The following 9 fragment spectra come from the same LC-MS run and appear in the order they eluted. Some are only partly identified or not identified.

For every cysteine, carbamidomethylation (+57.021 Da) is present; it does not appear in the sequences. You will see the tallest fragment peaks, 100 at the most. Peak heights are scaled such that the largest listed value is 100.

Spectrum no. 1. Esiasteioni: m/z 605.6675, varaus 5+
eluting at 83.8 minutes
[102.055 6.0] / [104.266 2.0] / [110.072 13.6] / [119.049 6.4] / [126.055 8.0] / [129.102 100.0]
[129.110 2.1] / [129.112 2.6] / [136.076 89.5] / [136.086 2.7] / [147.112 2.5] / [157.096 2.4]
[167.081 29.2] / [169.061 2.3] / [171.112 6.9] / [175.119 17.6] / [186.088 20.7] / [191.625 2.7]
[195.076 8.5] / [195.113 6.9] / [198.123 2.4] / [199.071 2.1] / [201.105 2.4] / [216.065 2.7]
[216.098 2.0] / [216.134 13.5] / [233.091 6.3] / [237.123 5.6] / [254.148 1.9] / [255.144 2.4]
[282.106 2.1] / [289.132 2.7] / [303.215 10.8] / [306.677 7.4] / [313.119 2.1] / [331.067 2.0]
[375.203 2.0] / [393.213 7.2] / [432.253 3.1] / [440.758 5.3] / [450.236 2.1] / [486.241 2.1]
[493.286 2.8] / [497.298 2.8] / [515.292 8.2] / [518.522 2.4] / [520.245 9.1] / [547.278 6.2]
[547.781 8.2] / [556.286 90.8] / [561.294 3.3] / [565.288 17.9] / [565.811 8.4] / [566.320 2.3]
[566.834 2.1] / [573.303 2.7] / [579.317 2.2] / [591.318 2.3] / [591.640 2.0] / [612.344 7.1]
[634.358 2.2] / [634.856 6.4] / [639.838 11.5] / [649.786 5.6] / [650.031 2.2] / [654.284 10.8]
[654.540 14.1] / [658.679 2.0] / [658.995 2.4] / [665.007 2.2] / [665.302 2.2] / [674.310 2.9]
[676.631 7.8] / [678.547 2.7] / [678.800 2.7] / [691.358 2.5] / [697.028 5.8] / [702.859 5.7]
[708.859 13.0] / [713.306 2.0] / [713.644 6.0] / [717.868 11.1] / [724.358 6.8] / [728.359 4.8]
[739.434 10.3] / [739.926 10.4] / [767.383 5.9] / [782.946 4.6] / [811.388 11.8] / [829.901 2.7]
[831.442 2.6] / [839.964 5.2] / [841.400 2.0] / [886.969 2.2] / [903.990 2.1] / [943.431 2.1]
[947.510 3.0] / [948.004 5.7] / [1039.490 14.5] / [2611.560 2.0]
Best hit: SKPPPTYES[Phospho]EEEDKCKPMSYEEKR
Estimated confidence: 45%
Close rivals: SKPPPTY[Phospho]ESEEEDKCKPMSYEEKR (30%); SKPPPT[Phospho]YESEEEDKCKPMSYEEKR (20%)
The peaks do not settle the modification site.
Protein match: Bromodomain-containing protein 4 (BRD4, O60885)
Location: 593-616
Peaks accounted for for the first candidate: 102.055 imm. E | 129.112 imm. R | 136.076 imm. Y | 157.096 b3^2 | 175.119 y1 | 198.123 b2-18 | 216.134 b2 | 254.148 b5^2 | 303.215 y2 | 393.213 b4-17 | 432.253 y3 | 520.245 y8^2 | 561.294 y4 | 591.318 b6-17 | 678.800 b12-98^2 | 724.358 y5 | 728.359 y11^2 | 811.388 y6 | 841.400 y13-18^2 | 1039.490 y8

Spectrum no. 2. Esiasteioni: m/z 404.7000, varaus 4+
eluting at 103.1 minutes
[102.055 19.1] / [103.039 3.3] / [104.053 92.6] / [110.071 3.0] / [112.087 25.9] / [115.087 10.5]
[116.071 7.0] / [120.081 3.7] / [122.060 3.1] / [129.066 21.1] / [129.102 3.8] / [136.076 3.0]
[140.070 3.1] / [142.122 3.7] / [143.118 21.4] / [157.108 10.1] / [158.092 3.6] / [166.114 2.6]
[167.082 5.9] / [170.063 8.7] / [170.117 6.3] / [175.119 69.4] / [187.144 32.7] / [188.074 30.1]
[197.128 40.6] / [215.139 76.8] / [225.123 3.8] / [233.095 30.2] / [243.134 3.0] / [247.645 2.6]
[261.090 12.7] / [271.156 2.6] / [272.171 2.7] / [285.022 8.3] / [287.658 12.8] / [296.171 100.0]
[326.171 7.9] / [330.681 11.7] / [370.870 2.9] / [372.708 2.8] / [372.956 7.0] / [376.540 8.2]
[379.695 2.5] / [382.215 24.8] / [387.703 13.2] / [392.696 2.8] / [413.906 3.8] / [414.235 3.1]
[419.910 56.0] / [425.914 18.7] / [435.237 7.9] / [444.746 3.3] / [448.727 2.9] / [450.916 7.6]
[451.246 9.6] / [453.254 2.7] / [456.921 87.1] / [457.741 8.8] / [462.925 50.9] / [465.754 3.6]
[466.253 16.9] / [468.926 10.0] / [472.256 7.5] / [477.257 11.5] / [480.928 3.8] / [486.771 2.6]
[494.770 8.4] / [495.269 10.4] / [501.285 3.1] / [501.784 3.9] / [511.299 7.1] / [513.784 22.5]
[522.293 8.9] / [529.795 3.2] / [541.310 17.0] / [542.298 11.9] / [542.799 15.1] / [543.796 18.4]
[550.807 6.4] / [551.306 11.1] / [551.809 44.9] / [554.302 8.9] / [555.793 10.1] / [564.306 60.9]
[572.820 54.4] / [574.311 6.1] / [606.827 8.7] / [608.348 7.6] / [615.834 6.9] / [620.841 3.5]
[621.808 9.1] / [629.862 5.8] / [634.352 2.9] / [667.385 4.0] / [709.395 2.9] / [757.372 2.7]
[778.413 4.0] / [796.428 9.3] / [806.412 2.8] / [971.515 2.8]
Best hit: MEITIRNS[Phospho]PYRR
Estimated confidence: 99%
Chemical formula: C65H111N22O22PS
Peaks accounted for: 102.055 imm. E | 104.053 imm. M | 112.087 imm. R-17 | 136.076 imm. Y | 157.108 y1-18 | 158.092 y1-17 | 166.114 y2^2 | 175.119 y1 | 233.095 a2 | 247.645 y3^2 | 261.090 b2 | 287.658 y4-17^2 | 296.171 y4^2 | 330.681 y5-98^2 | 372.708 b6^2 | 387.703 y6-98^2 | 465.754 y7-98^2 | 477.257 y3-17 | 522.293 y8-98^2 | 572.820 y9-98^2 | 574.311 y4-17 | 621.808 y9^2

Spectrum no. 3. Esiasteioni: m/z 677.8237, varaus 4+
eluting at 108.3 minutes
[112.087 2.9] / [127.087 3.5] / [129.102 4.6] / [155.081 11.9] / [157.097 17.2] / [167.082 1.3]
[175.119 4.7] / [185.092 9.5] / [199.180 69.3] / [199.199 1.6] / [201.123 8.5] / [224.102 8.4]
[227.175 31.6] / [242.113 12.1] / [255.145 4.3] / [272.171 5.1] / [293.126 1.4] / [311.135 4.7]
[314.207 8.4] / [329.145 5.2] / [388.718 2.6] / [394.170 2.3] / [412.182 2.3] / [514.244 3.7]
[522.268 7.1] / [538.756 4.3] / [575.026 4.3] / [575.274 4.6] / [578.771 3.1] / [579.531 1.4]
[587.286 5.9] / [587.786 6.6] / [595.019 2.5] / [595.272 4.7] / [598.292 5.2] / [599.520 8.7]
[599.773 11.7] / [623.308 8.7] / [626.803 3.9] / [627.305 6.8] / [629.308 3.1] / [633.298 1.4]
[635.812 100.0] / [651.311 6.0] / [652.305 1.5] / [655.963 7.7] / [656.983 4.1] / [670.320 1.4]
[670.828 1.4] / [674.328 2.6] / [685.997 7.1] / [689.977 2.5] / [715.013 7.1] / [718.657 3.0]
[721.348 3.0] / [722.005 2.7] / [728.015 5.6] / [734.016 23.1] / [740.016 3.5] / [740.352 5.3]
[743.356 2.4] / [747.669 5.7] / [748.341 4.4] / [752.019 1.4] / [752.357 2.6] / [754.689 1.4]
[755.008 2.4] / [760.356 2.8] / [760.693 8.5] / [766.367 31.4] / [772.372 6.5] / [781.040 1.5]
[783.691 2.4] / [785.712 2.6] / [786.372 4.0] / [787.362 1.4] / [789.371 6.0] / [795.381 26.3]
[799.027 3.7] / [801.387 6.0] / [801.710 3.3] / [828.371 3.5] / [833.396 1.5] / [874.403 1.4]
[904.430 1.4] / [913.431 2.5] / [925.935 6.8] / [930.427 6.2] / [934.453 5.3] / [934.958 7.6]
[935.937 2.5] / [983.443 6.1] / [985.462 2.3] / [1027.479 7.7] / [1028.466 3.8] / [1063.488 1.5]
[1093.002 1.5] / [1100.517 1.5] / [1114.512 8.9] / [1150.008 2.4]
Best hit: IISPGSSTPSSTRS[Phospho]PPPGRDESYPR
Estimated confidence: 90%
Chemical formula: C111H179N34O43P
Protein match: Regulation of nuclear pre-mRNA domain-containing protein 2 (RPRD2, Q5VT52)
Location: 756-780
Peaks accounted for: 112.087 imm. R-17 | 127.087 internal PG-28 | 155.081 internal PG | 157.097 internal SP-28 | 167.082 internal SP-18 | 175.119 y1 | 185.092 internal SP | 199.180 a2 | 201.123 internal IS | 224.102 internal SPG-18 | 227.175 b2 | 242.113 internal SPG | 255.145 y2-17 | 272.171 y2 | 314.207 b3 | 329.145 internal SPGS | 522.268 y4 | 538.756 y9^2 | 578.771 y10-17^2 | 587.286 y10^2 | 587.786 y10^2 iso1 | 599.520 y22^4 | 599.773 y22^4 iso1 | 626.803 y11-18^2 | 627.305 y11-17^2 | 633.298 y5-18 | 635.812 y11^2 | 651.311 y5 | 652.305 internal PPGRDE | 655.963 y17^3 | 670.320 y12-98^2 | 718.657 y19^3 | 747.669 y20^3 | 799.027 y22^3 | 904.430 y7-18 | 934.453 y17-98^2 | 934.958 y17-98^2 iso1 | 983.443 y17^2 | 1100.517 y21-98^2

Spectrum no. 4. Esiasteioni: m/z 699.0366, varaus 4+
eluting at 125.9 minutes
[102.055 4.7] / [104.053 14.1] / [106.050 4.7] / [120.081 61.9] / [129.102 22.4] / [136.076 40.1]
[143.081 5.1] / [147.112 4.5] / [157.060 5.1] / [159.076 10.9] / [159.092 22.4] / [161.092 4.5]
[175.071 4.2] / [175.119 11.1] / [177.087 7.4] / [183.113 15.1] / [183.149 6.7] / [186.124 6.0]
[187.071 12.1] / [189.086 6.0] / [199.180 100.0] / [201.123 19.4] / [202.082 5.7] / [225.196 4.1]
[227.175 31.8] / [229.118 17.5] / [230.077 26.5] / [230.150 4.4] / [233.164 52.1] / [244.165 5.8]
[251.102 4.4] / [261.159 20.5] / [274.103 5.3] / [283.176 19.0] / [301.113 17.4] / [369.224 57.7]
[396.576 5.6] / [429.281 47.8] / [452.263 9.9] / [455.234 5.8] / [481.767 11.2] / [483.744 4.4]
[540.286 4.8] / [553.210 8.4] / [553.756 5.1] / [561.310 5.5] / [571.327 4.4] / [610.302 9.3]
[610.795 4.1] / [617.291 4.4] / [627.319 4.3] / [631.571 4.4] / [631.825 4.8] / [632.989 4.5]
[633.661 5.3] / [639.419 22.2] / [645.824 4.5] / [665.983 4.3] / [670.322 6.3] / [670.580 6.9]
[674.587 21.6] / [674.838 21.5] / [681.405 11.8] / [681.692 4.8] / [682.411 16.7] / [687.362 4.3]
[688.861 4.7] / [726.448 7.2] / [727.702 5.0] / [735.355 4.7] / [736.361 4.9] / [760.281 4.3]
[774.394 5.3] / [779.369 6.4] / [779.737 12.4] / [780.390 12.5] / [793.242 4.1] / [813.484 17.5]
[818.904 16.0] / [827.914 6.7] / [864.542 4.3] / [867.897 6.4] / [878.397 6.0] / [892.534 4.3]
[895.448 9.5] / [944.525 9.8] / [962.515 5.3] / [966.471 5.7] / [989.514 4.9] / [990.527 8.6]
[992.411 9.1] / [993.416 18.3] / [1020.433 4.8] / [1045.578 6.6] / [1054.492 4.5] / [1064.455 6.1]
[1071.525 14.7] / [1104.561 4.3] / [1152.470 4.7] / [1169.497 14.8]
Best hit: LDSSEM[Oxidation]DHSENEDY[Phospho]TMSSPLPGKK
Estimated confidence: 30%
Close rivals: LDSS[Phospho]EM[Oxidation]DHSENEDYTMSSPLPGKK (15%); LDSSEM[Oxidation]DHS[Phospho]ENEDYTMSSPLPGKK (15%); LDS[Phospho]SEM[Oxidation]DHSENEDYTMSSPLPGKK (15%)
The peaks do not settle the modification site.
Peaks accounted for for the first candidate: 102.055 imm. E | 104.053 imm. M | 129.102 y1-18 | 136.076 imm. Y | 147.112 y1 | 201.123 a2 | 229.118 b2 | 429.281 y4 | 639.419 y6 | 726.448 y7 | 813.484 y8 | 944.525 y9 | 1045.578 y10

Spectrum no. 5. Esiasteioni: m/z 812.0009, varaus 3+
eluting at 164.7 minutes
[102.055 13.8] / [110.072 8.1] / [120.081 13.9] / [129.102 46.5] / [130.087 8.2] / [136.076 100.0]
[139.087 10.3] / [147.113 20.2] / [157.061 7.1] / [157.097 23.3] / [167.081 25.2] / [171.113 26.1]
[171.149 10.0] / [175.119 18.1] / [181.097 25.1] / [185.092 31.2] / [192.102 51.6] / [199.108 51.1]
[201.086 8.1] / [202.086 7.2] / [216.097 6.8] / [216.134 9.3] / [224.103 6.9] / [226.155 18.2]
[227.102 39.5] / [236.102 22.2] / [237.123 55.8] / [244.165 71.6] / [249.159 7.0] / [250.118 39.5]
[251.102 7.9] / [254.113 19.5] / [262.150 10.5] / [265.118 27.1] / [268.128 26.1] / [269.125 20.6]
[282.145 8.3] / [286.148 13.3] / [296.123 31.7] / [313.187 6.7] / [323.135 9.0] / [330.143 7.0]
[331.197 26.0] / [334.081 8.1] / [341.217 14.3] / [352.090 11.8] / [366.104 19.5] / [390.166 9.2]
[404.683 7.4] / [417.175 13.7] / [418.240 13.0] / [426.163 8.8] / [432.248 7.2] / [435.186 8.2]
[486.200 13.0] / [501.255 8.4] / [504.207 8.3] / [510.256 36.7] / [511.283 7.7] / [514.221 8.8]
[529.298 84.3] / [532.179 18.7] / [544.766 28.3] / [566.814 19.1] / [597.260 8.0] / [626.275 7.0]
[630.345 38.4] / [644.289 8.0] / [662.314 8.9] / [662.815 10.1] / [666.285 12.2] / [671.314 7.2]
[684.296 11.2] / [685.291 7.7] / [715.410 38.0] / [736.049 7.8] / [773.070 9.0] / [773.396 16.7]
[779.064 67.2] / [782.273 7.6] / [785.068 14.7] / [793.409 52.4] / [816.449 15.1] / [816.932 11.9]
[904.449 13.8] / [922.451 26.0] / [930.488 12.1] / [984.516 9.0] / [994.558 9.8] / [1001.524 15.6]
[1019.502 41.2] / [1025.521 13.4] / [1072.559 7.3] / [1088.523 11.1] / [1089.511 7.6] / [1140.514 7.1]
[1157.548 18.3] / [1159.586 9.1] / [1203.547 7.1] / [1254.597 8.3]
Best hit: YTPTSPSYS[Phospho]PSS[Phospho]PEYTPTSPK
Estimated confidence: 35%
Close rivals: YTPTS[Phospho]PSYSPSS[Phospho]PEYTPTSPK (25%); YTPTSPS[Phospho]YSPSS[Phospho]PEYTPTSPK (10%); YTPTS[Phospho]PSYS[Phospho]PSSPEYTPTSPK (5%)
The peaks do not settle the modification site.
Peaks accounted for for the first candidate: 102.055 imm. E | 129.102 y1-18 | 130.087 y1-17 | 136.076 imm. Y | 147.113 y1 | 157.097 y3-18^2 | 226.155 y2-18 | 237.123 a2 | 244.165 y2 | 265.118 b2 | 313.187 y3-18 | 331.197 y3 | 334.081 internal S[Phospho]PS-18 | 352.090 internal S[Phospho]PS | 390.166 internal PEY | 432.248 y4 | 435.186 internal SPSY | 501.255 y9-18^2 | 510.256 y9^2 | 511.283 y5-18 | 529.298 y5 | 544.766 y10-98^2 | 630.345 y6 | 793.409 y7 | 904.449 y8-18 | 922.451 y8 | 1019.502 y9 | 1088.523 y10-98

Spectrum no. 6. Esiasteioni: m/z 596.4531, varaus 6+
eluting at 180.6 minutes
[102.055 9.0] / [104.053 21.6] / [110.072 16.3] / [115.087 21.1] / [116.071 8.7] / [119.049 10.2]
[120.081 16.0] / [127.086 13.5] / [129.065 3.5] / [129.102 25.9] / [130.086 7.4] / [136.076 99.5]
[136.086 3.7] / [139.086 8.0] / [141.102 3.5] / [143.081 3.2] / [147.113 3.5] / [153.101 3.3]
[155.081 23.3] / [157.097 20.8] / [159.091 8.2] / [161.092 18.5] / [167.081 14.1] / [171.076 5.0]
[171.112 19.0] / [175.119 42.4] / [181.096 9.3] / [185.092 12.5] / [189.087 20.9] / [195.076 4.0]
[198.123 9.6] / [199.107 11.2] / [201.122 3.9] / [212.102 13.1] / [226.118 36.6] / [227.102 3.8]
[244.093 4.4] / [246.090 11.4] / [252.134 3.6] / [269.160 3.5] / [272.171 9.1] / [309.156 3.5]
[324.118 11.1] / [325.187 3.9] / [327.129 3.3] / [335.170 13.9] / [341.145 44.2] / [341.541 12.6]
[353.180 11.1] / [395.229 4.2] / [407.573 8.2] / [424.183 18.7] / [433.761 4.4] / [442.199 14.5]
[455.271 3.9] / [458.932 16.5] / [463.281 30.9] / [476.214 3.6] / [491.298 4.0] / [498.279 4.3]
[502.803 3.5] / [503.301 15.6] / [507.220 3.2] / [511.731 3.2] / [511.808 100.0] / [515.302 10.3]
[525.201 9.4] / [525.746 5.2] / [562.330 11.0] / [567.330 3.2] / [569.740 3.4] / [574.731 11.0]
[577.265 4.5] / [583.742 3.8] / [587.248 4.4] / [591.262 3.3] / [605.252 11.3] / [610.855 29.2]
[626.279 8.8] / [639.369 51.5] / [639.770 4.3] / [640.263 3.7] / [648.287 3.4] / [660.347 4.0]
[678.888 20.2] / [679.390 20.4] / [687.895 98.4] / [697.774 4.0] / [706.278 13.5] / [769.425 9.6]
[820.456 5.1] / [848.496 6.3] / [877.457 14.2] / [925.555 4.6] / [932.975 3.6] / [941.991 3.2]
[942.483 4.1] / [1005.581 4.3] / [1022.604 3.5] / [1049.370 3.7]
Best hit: TSSDS[Phospho]ALHTSVMNPSPQDTYPGPTPPSILPSRR
Estimated confidence: 30%
Close rivals: TSS[Phospho]DSALHTSVMNPSPQDTYPGPTPPSILPSRR (30%); TSSDSALHTS[Phospho]VMNPSPQDTYPGPTPPSILPSRR (10%); TS[Phospho]SDSALHTSVMNPSPQDTYPGPTPPSILPSRR (10%)
The peaks do not settle the modification site.
Peaks accounted for for the first candidate: 104.053 imm. M | 110.072 imm. H | 127.086 internal PG-28 | 136.076 imm. Y | 155.081 internal PG | 157.097 internal PS-28 | 161.092 a2 | 167.081 internal PS-18 | 171.076 b2-18 | 171.112 internal PT-28 | 175.119 y1 | 181.096 internal PT-18 | 185.092 internal PS | 189.087 b2 | 198.123 internal PQ-28 | 199.107 internal PT | 201.122 internal SI | 212.102 internal NP | 226.118 internal PQ | 244.093 internal QD | 246.090 internal MN | 252.134 internal PGP | 341.145 internal PQD | 341.541 y9^3 | 353.180 internal PGPT | 395.229 internal PPSI | 407.573 y11^3 | 458.932 y13^3 | 463.281 y8^2 | 498.279 y4-17 | 502.803 y9-18^2 | 503.301 y9-17^2 | 511.808 y9^2 | 515.302 y4 | 525.201 b10-18^2 | 562.330 y10^2 | 574.731 b11-18^2 | 583.742 b11^2 | 605.252 internal PQDTY | 610.855 y11^2 | 626.279 internal PSPQDT | 639.369 y12^2 | 660.347 y18^3 | 678.888 y13-18^2 | 679.390 y13-17^2 | 687.895 y13^2 | 697.774 b13-17^2 | 706.278 b13^2 | 769.425 y14^2 | 877.457 y16^2 | 925.555 y8 | 932.975 y17-17^2 | 1005.581 y9-17 | 1022.604 y9

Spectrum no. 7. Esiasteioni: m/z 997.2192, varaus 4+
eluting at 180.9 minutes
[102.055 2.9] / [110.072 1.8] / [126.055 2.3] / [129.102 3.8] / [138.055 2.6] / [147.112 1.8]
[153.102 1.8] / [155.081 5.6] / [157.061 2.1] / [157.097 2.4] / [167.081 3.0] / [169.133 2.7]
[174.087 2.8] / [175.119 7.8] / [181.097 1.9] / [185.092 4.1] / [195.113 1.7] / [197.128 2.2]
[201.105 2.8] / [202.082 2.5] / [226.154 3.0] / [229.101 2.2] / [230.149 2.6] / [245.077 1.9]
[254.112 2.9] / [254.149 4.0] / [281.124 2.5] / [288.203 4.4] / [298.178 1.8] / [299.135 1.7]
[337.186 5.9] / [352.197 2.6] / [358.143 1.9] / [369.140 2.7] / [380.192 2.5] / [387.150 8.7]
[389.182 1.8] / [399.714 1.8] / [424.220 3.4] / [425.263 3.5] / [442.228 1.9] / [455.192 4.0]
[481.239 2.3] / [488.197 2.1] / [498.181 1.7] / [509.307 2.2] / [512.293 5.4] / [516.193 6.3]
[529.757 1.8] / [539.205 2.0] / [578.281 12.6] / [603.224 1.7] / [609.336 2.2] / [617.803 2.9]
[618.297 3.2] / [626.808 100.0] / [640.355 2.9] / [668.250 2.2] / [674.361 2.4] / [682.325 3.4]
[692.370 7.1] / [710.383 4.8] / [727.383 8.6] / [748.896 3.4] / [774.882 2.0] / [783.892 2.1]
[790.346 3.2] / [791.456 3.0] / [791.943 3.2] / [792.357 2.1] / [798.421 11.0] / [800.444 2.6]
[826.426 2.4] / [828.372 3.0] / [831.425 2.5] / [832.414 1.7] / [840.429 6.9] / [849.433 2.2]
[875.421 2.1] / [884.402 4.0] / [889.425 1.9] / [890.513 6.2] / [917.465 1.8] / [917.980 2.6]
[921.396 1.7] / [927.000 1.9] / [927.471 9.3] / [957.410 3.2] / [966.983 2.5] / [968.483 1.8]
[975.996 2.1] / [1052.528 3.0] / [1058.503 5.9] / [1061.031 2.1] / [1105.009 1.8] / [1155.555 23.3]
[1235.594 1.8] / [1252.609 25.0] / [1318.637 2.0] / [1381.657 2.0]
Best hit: NSPVTKT[Phospho]PPRDLPT[Phospho]IPGVTSPSSDEPPMEASQSHLR
Estimated confidence: 30%
Close rivals: NSPVT[Phospho]KTPPRDLPT[Phospho]IPGVTSPSSDEPPMEASQSHLR (25%); NS[Phospho]PVTKTPPRDLPT[Phospho]IPGVTSPSSDEPPMEASQSHLR (10%); NSPVT[Phospho]KT[Phospho]PPRDLPTIPGVTSPSSDEPPMEASQSHLR (10%)
The peaks do not settle the modification site.
Peaks accounted for for the first candidate: 102.055 imm. E | 110.072 imm. H | 129.102 internal GV-28 | 155.081 internal PG | 157.097 internal GV | 167.081 internal SP-18 | 169.133 internal PV-28 | 174.087 a2 | 175.119 y1 | 185.092 internal SP | 195.113 internal PP | 197.128 internal PV | 201.105 internal PM-28 | 202.082 b2 | 229.101 internal PM | 230.149 internal TK | 245.077 internal DE | 254.149 internal PGV | 281.124 b3-18 | 288.203 y2 | 298.178 internal PVT | 299.135 b3 | 358.143 internal PME | 380.192 b4-18 | 387.150 internal PSSD | 399.714 y7^2 | 425.263 y3 | 442.228 internal PGVTS | 455.192 internal EPPM | 481.239 b5-18 | 512.293 y4 | 516.193 internal PSSDE | 529.757 y9^2 | 578.281 y10^2 | 609.336 b6-18 | 617.803 y11-18^2 | 618.297 y11-17^2 | 626.808 y11^2 | 640.355 y5 | 682.325 y12-18^2 | 710.383 b7-98 | 727.383 y6 | 783.892 b14-98^2 | 790.346 b7-18 | 792.357 y14^2 | 798.421 y7 | 840.429 b15-98^2 | 884.402 y16^2 | 889.425 b15^2 | 917.465 b17-98^2 | 927.471 y8 | 1058.503 y9 | 1061.031 b20-98^2 | 1105.009 y21^2 | 1155.555 y10 | 1252.609 y11 | 1318.637 b25-98^2 | 1381.657 y12

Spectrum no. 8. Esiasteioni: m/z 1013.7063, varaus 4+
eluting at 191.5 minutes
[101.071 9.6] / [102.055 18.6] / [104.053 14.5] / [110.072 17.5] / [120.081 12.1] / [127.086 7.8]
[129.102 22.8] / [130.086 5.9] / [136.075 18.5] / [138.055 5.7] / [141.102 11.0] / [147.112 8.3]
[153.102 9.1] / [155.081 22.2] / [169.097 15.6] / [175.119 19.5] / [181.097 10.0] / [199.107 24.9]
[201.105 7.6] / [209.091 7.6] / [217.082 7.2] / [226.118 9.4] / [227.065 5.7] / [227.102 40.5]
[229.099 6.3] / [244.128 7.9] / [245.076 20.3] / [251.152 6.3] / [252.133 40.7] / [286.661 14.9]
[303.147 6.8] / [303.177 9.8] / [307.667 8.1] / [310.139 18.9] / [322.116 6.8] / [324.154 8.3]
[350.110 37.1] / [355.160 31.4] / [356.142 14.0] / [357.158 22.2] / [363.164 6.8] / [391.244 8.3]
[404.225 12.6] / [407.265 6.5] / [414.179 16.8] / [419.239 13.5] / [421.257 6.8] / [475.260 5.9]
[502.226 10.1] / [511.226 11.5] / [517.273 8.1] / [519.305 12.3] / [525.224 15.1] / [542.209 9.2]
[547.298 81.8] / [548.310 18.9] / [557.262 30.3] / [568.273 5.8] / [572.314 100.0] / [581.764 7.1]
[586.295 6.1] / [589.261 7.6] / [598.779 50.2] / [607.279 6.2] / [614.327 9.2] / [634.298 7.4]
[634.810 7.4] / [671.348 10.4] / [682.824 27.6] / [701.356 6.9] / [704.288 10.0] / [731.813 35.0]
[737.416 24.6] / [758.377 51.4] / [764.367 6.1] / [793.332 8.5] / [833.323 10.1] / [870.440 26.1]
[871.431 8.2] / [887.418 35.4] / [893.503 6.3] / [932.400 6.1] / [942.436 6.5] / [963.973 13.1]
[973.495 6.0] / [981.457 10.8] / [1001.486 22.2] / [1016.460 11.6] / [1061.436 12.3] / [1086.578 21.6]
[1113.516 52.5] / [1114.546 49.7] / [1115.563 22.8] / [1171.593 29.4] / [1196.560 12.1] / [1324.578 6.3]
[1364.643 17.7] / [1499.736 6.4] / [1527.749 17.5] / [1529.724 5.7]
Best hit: RYVEPPEMIGPM[Oxidation]LPEQFSDEVEPAT[Phospho]PEEGEPATQR
Estimated confidence: 80%
Close rivals: RYVEPPEM[Oxidation]IGPMLPEQFSDEVEPAT[Phospho]PEEGEPATQR (15%)
The peaks do not settle the modification site.
Protein match: G antigen 10 (GAGE10, A6NGK3)
Location: 15-49
Peaks accounted for for the first candidate: 101.071 imm. Q | 102.055 imm. E | 104.053 imm. M | 120.081 imm. F | 136.075 imm. Y | 175.119 y1 | 286.661 y5^2 | 303.147 b2-17 | 303.177 y2 | 324.154 internal EPP | 350.110 internal PAT[Phospho] | 355.160 internal PEQ | 356.142 internal PEE | 363.164 internal QFS | 391.244 a3 | 404.225 y3 | 419.239 b3 | 475.260 y4 | 502.226 internal PEQF | 542.209 internal PEEGE | 557.262 y10^2 | 572.314 y5 | 589.261 internal PEQFS | 598.779 y11-98^2 | 634.298 y12-98^2 | 682.824 y13-98^2 | 701.356 y6 | 704.288 internal PEQFSD | 731.813 y13^2 | 758.377 y7 | 871.431 b7 | 887.418 y8 | 1016.460 y9 | 1113.516 y10 | 1115.563 b9 | 1196.560 y11-98 | 1364.643 y13-98

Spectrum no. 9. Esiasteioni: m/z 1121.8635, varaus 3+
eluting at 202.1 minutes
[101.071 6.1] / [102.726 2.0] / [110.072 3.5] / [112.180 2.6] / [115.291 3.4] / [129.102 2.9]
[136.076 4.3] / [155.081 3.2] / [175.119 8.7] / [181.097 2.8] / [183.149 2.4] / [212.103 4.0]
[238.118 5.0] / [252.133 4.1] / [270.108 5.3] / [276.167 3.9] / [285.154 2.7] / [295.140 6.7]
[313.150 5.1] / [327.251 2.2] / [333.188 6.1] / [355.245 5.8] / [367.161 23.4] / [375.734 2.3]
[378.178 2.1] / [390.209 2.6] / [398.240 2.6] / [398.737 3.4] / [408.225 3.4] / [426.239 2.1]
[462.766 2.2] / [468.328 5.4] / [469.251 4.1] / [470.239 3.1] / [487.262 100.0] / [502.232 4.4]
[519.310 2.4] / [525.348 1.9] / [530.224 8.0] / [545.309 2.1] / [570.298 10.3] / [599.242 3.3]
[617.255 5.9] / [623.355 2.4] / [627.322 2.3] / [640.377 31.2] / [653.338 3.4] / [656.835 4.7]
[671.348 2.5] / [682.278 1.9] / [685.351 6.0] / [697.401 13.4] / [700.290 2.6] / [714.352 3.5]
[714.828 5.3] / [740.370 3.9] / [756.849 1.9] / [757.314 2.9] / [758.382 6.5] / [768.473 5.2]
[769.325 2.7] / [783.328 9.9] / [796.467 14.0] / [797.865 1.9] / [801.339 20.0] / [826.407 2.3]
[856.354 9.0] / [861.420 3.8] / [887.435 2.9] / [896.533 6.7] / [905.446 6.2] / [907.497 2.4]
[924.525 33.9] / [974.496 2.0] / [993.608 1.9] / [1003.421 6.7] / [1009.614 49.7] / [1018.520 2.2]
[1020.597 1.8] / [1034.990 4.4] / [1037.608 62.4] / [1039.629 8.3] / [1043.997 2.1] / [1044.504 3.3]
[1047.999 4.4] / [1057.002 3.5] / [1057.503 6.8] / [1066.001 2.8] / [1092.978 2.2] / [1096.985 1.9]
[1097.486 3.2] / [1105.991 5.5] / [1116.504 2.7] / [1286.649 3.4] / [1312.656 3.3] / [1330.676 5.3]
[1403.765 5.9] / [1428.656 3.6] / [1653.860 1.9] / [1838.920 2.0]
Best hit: RVVLGDGVQLPPGDYSTT[Phospho]PGGTLFSTT[Phospho]PGGTR
Estimated confidence: 65%
Close rivals: RVVLGDGVQLPPGDYST[Phospho]TPGGTLFSTT[Phospho]PGGTR (15%); RVVLGDGVQLPPGDYS[Phospho]TTPGGTLFSTT[Phospho]PGGTR (5%)
The peaks do not settle the modification site.
Protein match: Eukaryotic translation initiation factor 4E-binding protein 1 (EIF4EBP1, Q13541)
Location: 20-51
Peaks accounted for for the first candidate: 101.071 imm. Q | 136.076 imm. Y | 155.081 internal PG | 175.119 y1 | 212.103 internal PGG | 252.133 internal PPG | 270.108 internal PGD | 276.167 y2 | 285.154 internal GVQ | 313.150 internal PGGT | 327.251 a3 | 333.188 y3 | 355.245 b3 | 367.161 internal PPGD | 390.209 y4 | 398.240 internal GVQL | 398.737 b8^2 | 462.766 b9^2 | 468.328 b4 | 469.251 y5-18 | 470.239 y5-17 | 487.262 y5 | 519.310 b10^2 | 525.348 b5 | 530.224 internal PPGDY | 570.298 y6-98 | 617.255 internal PPGDYS | 623.355 b6-17 | 640.377 b6 | 671.348 y7-98 | 697.401 b7 | 714.828 y14^2 | 758.382 y8-98 | 768.473 a8 | 769.325 y7 | 796.467 b8 | 856.354 y8 | 896.533 a9 | 905.446 y9-98 | 907.497 b9-17 | 924.525 b9 | 1003.421 y9 | 1009.614 a10 | 1037.608 b10 | 1116.504 y10 | 1330.676 y14-98 | 1403.765 b14 | 1428.656 y14 | 1653.860 b16

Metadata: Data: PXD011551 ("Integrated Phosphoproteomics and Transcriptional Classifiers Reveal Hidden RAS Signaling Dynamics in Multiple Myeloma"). Sample source (organism): Homo sapiens. Proteins were digested with trypsin. Mass spectrometer: Q Exactive Plus. Fragmentation method: HCD.